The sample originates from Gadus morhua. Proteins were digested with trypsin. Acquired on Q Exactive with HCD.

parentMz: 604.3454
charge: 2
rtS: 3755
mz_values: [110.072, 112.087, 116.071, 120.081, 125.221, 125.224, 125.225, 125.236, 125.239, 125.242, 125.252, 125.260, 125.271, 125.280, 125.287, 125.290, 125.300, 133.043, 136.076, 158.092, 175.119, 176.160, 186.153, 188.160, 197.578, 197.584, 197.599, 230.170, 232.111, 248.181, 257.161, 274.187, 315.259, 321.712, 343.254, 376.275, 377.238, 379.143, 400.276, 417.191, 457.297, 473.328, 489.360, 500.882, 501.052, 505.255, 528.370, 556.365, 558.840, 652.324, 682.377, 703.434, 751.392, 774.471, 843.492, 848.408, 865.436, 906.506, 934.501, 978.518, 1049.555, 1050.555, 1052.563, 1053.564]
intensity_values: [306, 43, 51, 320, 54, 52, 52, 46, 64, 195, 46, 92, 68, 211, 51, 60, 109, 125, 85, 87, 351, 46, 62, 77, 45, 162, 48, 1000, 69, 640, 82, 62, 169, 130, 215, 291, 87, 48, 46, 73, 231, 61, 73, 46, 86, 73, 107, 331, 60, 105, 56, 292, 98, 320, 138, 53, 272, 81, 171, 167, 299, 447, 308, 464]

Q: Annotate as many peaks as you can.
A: 175.119 [y(1)]; 274.187 [y(2)]; 505.255 [y(4)]; 652.324 [y(5)]; 751.392 [y(6)]; 865.436 [y(7)]; 343.254 [b(1)]; 457.297 [b(2)]; 556.365 [b(3)]; 703.434 [b(4)]; 774.471 [b(5)]; 934.501 [b(6)]; 158.092 [y(1)-NH3]; 257.161 [y(2)-NH3]; 417.191 [y(3)-NH3]; 848.408 [y(7)-NH3]; 315.259 [a(1)]; 528.370 [a(3)]; 906.506 [a(6)]; 379.143 [internal-FAC(cam)]; 112.087 [immonium R-NH3]; 120.081 [immonium F]; 133.043 [immonium C(cam)]; 230.170 [intact tag]

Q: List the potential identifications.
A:
1. (tmt)-LNVFAC(cam)VR 99%